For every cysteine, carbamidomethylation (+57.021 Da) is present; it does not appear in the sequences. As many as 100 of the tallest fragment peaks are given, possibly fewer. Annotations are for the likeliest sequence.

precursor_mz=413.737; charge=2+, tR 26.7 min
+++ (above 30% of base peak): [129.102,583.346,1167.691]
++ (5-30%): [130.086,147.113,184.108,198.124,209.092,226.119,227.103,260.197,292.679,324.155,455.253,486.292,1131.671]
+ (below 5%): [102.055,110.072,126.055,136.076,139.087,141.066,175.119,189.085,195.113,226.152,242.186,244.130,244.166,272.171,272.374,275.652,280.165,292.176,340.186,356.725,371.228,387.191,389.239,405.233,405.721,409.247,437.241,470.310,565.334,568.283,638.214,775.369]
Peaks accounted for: y1 = 147.113 | y2 = 260.197 | y3 = 389.239 | y4 = 486.292 | y5 = 583.346 | y5(2+) = 292.176 | b2 = 244.130 | y1-H2O = 129.102 | y1-NH3 = 130.086 | y2-H2O = 242.186 | y3-H2O = 371.228 | y5-H2O = 565.334 | b2-H2O = 226.119 | b2-NH3 = 227.103 | b3-NH3 = 324.155 | PEL internal = 340.186 | PPEL internal = 437.241 | immonium E = 102.055
Matches:
1) DKPPELK | 99%
Modified residues: none | Calculated monoisotopic mass: 825.4596 Da | Bonds covered: 5 of 6 | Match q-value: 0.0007 | Protein: Choline/carnitine acyltransferase domain-containing protein (Dmel\CG5265, Q9VEM4) | Protein positions: 634-640 | Taxon: Drosophila melanogaster

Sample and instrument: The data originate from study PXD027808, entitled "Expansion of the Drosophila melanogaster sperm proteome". The sample derives from Drosophila melanogaster. Proteomic analysis of sperm isolated from seminal vesicles of Drosophila melanogaster males to expand the sperm proteome. Sperm came from 7-day-old virgin and mated males, about 300 males pooled per replicate, with two biological replicates per condition planned. Experimental condition: strain: w1118; material: sperm from seminal vesicles; time: 7 days old; medium: cornmeal medium. Digestion: trypsin. The instrument in this experiment was Q Exactive.